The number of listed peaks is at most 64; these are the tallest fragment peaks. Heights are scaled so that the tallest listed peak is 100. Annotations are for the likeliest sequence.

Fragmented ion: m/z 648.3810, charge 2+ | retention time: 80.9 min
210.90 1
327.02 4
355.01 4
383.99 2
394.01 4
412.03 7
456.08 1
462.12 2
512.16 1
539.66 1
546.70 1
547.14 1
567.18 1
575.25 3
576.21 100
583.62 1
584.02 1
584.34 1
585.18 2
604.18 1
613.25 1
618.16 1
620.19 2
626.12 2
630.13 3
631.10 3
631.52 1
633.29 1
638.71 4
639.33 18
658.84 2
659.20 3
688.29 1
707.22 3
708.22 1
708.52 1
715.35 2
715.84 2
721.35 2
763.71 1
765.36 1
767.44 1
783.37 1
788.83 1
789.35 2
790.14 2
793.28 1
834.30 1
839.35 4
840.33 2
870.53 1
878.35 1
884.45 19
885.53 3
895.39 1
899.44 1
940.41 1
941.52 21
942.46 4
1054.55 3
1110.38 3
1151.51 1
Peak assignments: a4 327.02, b4 355.01, b5 412.03, y5 575.25, y11^2+ 576.21, parent-H2O^2+ 639.33, y8 884.45, y8 isotope 885.53, y9 941.52, y9 isotope 942.46, y10 1054.55
Call: GSPIGPVLLDSIK (confidence 0.50) / GSPLGPVLLDSIK (confidence 0.50)
Observed mass: 1294.747 Da

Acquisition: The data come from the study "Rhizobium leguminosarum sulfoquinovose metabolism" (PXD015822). Taxonomy: Rhizobium cf. leguminosarum. The sample: material: whole cell lysate; treatment: sulfoquinovose. The sample was digested using trypsin. Spectra were acquired by CID fragmentation; the instrument was LTQ Orbitrap Elite. Expect fragment mass errors of up to 0.5 m/z.